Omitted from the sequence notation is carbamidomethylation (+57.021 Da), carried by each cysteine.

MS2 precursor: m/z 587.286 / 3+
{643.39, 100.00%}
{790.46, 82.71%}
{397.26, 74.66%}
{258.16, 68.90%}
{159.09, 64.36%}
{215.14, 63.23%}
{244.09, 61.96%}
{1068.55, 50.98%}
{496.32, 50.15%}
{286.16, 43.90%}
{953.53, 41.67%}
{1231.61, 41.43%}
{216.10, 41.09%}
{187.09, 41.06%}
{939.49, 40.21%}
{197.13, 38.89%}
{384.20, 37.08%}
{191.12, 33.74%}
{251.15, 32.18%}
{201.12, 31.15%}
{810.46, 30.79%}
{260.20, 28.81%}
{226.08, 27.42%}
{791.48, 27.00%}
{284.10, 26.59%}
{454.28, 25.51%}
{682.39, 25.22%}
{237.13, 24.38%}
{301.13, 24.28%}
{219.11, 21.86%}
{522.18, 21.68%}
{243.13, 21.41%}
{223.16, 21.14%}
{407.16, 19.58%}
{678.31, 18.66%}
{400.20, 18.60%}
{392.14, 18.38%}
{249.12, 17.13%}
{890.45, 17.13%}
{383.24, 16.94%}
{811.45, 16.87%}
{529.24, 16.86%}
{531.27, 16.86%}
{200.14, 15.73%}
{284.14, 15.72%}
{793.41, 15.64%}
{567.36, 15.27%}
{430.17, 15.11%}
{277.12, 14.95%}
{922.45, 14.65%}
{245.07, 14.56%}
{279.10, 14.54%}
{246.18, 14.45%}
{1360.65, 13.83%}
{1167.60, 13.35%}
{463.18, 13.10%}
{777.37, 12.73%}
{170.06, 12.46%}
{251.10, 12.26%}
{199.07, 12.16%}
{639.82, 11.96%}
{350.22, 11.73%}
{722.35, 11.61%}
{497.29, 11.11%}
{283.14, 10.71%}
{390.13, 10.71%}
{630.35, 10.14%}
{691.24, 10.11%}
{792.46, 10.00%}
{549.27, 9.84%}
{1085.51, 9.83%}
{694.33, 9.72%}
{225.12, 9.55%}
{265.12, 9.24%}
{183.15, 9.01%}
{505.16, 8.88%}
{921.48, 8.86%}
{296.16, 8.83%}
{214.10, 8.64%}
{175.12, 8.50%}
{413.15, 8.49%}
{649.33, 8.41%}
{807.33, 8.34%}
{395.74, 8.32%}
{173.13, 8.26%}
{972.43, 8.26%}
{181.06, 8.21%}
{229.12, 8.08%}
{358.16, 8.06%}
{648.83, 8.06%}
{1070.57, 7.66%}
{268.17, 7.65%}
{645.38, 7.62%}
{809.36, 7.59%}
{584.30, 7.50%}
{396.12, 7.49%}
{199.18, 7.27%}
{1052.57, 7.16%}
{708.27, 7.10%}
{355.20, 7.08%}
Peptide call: VWNEYDYFFVHIK (near certain)
Theoretical neutral mass: 1758.8406 Da
Share of listed intensity explained: 40%
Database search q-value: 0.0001
Source protein: Probable 2,3-bisphosphoglycerate-independent phosphoglycerate mutase (apgM, O66820)
Protein positions: 288-300
Neutral mass: 1758.836 Da
Fragment annotation: {"643.39": "y5", "790.46": "y6", "397.26": "y3", "258.16": "a2", "159.09": "immonium W", "1068.55": "y8", "496.32": "y4", "286.16": "b2", "953.53": "y7", "1231.61": "y9", "384.20": "int(FVH)", "260.20": "y2", "522.18": "int(NEYD)", "407.16": "int(NEY)", "400.20": "b3", "529.24": "b4", "531.27": "int(FFVH)", "430.17": "int(WNE)", "1360.65": "y10", "350.22": "int(VHI)", "497.29": "int(FVHI)", "807.33": "b6", "395.74": "y6++"}
Further peaks fit a co-eluting peptide: ELAFEDIEQDIAHVK (3+, m/z 586.30): b2 243.13, y2 246.18, y3 383.24, y4 454.28, y5 567.36, y6 682.39, y8 939.49, y9 1052.57, y10 1167.60

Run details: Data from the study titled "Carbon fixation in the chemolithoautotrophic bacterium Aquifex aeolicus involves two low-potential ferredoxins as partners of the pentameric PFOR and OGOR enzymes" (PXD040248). Species of origin: Aquifex aeolicus. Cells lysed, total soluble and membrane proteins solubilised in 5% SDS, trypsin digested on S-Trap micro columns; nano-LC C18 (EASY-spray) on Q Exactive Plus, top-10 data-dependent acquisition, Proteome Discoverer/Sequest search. Recorded for this sample: strain: VF5; material: cells; medium: SME mineral medium with thiosulfate under H2/CO2; time: late exponential phase; extract: total protein extract (5% SDS), S-Trap digestion. enzyme=trypsin. Note that fragmentation was by HCD.